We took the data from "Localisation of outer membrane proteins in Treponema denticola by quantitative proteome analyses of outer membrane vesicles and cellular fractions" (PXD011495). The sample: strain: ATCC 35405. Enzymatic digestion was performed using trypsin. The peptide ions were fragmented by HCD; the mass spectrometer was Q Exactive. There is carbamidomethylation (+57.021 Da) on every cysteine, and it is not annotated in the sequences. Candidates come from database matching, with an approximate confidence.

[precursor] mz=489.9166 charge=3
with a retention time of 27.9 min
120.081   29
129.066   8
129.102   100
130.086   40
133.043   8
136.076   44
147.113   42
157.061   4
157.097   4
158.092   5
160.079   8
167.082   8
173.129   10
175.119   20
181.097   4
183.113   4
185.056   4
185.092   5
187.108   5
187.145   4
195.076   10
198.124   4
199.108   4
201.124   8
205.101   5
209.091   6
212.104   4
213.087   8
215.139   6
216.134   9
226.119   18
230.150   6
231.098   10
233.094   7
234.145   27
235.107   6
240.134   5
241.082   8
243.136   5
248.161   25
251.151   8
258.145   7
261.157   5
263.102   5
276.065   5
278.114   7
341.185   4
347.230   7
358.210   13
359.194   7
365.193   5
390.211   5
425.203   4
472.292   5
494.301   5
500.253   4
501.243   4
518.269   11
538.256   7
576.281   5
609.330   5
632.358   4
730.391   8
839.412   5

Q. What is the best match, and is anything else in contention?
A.
1. EENKKTEDFLSK - very high, 99%

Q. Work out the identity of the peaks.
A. 147.113 (y1), 234.145 (y2), 347.230 (y3), 494.301 (y4), 609.330 (y5), 839.412 (y7), 129.102 (y1-H2O), 130.086 (y1-NH3), 216.134 (y2-H2O), 241.082 (b2-H2O), 231.098 (a2), 341.185 (KTE-H2O internal), 359.194 (KTE internal), 472.292 (NKKT internal), 120.081 (Imm-F)

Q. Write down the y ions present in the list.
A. y1, y2, y3, y4, y5 and y7.

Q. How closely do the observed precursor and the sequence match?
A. The calculated value is m/z 489.9157, and the resulting error is +1.8 ppm.

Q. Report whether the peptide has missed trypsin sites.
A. The missed-cleavage count is 2, with no cut after K4 and K5.

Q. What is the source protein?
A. prolyl oligopeptidase (TDE_1195, Q73NF8), residues 38 to 49.